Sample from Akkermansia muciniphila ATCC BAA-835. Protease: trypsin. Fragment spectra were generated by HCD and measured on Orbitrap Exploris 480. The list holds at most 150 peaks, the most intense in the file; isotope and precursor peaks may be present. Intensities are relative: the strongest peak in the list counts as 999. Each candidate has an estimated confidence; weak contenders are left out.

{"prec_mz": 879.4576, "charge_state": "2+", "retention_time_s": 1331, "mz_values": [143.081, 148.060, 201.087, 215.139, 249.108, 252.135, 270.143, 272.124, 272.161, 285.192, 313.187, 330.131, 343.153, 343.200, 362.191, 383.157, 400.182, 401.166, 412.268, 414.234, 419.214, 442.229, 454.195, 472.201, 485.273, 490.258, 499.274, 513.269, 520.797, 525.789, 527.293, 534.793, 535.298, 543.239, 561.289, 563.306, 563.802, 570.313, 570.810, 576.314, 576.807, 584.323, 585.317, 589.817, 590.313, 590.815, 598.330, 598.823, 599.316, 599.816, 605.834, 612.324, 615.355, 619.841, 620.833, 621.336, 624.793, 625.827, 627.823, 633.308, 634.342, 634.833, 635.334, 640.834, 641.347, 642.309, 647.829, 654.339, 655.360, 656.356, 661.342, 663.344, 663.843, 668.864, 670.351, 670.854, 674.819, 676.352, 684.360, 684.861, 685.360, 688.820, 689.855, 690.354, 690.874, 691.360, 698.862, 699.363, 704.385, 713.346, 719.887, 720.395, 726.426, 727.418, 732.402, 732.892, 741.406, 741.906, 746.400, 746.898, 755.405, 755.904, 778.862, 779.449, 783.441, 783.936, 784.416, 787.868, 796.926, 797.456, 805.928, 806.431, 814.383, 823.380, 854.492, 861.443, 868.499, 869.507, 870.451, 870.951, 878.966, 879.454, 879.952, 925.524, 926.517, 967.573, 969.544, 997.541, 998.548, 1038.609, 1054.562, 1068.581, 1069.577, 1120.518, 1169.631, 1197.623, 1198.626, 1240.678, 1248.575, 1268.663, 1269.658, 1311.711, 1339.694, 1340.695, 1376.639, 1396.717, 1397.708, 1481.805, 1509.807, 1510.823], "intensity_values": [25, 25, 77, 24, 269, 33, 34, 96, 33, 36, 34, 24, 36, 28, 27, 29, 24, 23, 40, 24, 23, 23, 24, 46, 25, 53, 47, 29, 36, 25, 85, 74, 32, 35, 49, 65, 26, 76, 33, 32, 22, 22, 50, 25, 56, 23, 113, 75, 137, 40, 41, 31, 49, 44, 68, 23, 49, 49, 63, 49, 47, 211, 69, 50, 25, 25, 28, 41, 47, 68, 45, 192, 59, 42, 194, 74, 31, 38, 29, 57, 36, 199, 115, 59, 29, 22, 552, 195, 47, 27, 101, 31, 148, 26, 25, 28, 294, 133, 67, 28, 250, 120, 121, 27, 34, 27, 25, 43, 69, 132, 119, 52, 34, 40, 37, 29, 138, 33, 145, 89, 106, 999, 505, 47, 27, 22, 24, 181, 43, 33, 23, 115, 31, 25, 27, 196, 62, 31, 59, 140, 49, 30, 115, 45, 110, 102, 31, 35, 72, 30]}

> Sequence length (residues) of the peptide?
Residues: 18.

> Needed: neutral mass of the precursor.
Using (m/z − 1.00728) × 2, the mass is 1756.901 Da.

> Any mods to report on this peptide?
No modification to report.

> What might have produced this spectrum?
AALRDAKAAEAEAAGITE
Confidence: very strong

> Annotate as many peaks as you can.
143.081	b2
148.060	y1
201.087	int. AE
215.139	int. IT
249.108	y2
272.124	int. AAE
272.161	int. GIT
313.187	int. AAGI
330.131	int. EAE
343.200	int. AGIT
362.191	y3
401.166	int. AEAE
412.268	b4
419.214	y4
499.274	b10++
525.789	b11-H2O++
527.293	b5
534.793	b11++
535.298	b11++ 13C
561.289	y6
590.313	b12-H2O++
590.815	b12-H2O++ 13C
598.330	b6
599.316	b12++
599.816	b12++ 13C
625.827	b13-H2O++
634.833	b13++
635.334	b13++ 13C
661.342	b14-H2O++
670.351	b14++
670.854	b14++ 13C
689.855	b15-H2O++
690.354	b15-H2O++ 13C
698.862	b15++
699.363	b15++ 13C
726.426	b7
746.400	b16-H2O++
746.898	b16-H2O++ 13C
755.405	b16++
755.904	b16++ 13C
779.449	b8-H2O
796.926	b17-H2O++
797.456	b8
805.928	b17++
806.431	b17++ 13C
868.499	b9
869.507	b9 13C
870.451	precursor-H2O++
870.951	precursor-H2O++ 13C
879.454	precursor++
879.952	precursor++ 13C
969.544	a10
997.541	b10
998.548	b10 13C
1068.581	b11
1069.577	b11 13C
1169.631	a12
1197.623	b12
1198.626	b12 13C
1268.663	b13
1269.658	b13 13C
1339.694	b14
1340.695	b14 13C
1396.717	b15
1481.805	a16
1509.807	b16

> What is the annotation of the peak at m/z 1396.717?
m/z 1396.717 corresponds to b15, i.e. the first 15 residues (AALRDAKAAEAEAAG), charge 1+.

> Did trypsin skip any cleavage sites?
2 altogether: after R4 and K7.

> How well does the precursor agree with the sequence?
Expected m/z 879.4550; deviation +2.9 ppm.

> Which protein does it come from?
Polyribonucleotide nucleotidyltransferase (pnp, B2UNA9), residues 697 to 714.